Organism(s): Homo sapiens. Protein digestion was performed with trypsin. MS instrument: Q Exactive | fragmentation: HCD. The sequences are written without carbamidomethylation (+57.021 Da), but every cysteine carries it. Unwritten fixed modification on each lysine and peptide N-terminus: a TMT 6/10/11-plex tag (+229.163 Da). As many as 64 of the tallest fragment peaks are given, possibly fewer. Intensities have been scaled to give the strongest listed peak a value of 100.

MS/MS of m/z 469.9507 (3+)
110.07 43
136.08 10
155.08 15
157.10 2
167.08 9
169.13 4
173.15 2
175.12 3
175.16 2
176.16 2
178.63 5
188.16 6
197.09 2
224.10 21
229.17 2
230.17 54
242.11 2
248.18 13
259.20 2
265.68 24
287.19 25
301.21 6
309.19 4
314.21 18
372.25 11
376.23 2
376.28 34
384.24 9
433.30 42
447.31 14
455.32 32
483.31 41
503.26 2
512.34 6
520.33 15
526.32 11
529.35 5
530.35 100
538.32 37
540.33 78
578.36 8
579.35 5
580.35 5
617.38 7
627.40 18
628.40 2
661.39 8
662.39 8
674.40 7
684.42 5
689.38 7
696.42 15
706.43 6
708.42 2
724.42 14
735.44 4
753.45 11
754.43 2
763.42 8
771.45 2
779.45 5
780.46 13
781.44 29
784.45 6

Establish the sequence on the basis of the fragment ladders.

Precursor at m/z 469.9507 and 3+, hence neutral mass 1406.830 Da.

y series read C-terminus first; origin at water plus a proton (19.018):
y1 376.28: +357.26 = K(+229.16)
y2 433.30: +57.02 = G
y3 530.35: +97.05 = P
y4 627.40: +97.05 = P
y5 684.42: +57.02 = G
y6 771.45: +87.03 = S
Whole peptide (MH+) minus the last y ion: 636.39 = residues not identified by this step

b series (read from the N-terminus; start 1.007, a proton):
b1 287.19: +286.18 = G with the terminal +229.16
b2 384.24: +97.05 = P
b3 483.31: +99.07 = V
b4 540.33: +57.02 = G
b6 724.42: +184.09 = a mass that would fit P + S
b7 781.44: +57.02 = G

Joining the ladders at b 540.33 and y 771.45: 97.06 = P

The spectrum is assigned to GPVGPSGPPGK, calculated mass 1406.829 Da.

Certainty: 99%
Peak labels: {"int GP": 155.08, "int VG": 157.10, "int GPS-H2O": 224.10, "intact tag": 230.17, "int GPS": 242.11, "a(1)+": 259.20, "y(3)++": 265.68, "b(1)+": 287.19, "y(4)++": 314.21, "y(1)+": 376.28, "b(2)+": 384.24, "y(2)+": 433.30, "a(3)+": 455.32, "b(3)+": 483.31, "y(3)-H2O+": 512.34, "y(3)+": 530.35, "b(4)+": 540.33, "y(4)+": 627.40, "y(5)+": 684.42, "a(6)+": 696.42, "b(6)+": 724.42, "y(6)-H2O+": 753.45, "y(6)-NH3+": 754.43, "b(7)-H2O+": 763.42, "y(6)+": 771.45, "b(7)+": 781.44}